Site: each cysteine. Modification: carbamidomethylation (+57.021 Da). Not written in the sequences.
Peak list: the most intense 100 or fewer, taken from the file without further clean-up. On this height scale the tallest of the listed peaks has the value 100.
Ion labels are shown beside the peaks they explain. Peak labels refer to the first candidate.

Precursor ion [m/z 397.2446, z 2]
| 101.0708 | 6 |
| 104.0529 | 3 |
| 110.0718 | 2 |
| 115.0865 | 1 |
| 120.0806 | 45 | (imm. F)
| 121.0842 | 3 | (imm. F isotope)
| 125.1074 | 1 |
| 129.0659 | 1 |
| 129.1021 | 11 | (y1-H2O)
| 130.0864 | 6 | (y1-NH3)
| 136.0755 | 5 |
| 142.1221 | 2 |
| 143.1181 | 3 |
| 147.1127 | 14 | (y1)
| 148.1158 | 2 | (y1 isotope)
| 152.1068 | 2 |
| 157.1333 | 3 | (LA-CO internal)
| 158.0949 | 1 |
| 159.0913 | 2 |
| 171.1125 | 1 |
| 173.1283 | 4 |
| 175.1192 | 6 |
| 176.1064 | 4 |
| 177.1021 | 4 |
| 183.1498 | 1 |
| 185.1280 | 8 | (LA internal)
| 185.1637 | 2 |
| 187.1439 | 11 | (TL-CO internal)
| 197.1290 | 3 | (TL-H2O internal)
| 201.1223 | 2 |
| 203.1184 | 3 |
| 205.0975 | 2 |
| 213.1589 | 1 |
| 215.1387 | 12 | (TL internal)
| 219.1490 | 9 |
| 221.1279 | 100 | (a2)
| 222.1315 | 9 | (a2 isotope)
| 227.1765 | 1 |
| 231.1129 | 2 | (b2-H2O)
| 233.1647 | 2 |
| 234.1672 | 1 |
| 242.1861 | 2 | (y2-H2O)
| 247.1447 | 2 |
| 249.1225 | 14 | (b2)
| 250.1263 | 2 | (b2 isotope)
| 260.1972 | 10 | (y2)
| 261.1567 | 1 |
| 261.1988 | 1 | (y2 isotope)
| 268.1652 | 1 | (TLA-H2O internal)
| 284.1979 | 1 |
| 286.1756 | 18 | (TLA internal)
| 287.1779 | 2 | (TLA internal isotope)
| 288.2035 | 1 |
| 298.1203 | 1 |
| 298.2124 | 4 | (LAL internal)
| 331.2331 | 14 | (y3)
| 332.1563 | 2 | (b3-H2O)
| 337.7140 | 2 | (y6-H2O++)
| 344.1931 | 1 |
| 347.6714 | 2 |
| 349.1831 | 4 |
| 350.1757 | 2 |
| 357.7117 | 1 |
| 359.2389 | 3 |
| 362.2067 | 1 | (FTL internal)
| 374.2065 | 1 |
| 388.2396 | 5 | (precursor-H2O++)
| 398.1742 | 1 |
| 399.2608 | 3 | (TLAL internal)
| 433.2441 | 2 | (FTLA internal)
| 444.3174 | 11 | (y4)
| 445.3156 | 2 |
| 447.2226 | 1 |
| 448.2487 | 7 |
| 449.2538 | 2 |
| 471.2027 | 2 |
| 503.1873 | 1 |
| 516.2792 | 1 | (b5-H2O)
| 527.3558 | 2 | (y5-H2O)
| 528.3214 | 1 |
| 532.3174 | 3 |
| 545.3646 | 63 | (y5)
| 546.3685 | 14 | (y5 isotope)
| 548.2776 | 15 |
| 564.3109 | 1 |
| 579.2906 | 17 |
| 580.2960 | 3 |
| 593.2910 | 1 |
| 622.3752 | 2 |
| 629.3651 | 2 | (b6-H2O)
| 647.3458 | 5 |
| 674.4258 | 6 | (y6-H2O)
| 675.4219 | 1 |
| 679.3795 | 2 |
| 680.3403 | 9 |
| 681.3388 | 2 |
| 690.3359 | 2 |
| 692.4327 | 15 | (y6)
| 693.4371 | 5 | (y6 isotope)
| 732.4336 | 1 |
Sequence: TFTLALK, probability 99%
Chemical formula: C38H64N8O10; Calculated mass: 792.4745 Da; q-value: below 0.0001; Precursor neutral mass: 792.475 Da

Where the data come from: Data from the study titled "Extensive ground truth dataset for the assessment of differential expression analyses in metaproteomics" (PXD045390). The proteins had been digested by trypsin. Measured on Orbitrap Exploris 480 (HCD).